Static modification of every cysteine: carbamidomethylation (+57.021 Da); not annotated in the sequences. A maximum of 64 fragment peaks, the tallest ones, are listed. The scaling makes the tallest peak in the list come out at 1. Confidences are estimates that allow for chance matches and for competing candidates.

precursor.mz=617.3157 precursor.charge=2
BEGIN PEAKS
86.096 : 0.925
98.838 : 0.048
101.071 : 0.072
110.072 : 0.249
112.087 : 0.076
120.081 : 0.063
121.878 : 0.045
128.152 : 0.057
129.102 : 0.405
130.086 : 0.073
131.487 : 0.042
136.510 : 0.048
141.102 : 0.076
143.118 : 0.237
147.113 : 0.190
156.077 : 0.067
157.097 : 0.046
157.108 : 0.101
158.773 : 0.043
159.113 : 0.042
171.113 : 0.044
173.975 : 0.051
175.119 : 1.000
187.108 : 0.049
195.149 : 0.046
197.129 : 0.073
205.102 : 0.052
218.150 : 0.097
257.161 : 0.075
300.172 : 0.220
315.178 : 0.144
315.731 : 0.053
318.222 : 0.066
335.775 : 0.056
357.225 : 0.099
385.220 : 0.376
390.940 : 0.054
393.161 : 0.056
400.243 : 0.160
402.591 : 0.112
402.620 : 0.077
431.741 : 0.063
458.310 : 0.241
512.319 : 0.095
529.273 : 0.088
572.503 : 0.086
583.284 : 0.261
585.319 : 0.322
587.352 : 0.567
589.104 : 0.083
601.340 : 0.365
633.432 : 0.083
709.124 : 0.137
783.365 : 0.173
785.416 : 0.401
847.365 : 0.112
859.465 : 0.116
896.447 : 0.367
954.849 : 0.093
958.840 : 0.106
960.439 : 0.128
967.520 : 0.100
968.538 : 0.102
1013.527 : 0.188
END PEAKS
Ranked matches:
1) RLDM[+15.9949]DEALVR - 0.99
Modifications: oxidation on M4
Elemental formula: C50H88N16O18S
Calculated monoisotopic mass: 1232.6183 Da
Precursor error: -1.2 ppm
Intensity explained: 53%
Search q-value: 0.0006
Residues the ladder does not order: R1-D3, M4-D5
Peak identities: 175.119 (y1) | 86.096 (L/I immonium) | 587.352 (y5) | 785.416 (y7-CH4SO) | 385.220 (b3) | 896.447 (b8-CH4SO) | 585.319 (p-CH4SO++) | 583.284 (b5-CH4SO) | 458.310 (y4) | 1013.527 (y9-CH4SO) | 783.365 (b7-CH4SO) | 960.439 (b8) | 847.365 (b7) | 157.108 (y1-H2O) | 357.225 (a3) | 112.087 (R-NH3 immonium) | 257.161 (y2-NH3)

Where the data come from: Sample origin: Schistosoma mansoni. Sample conditions: material: esophageal fragment; time: adult, 45 days after mouse infection. Peptides were generated by digestion with trypsin.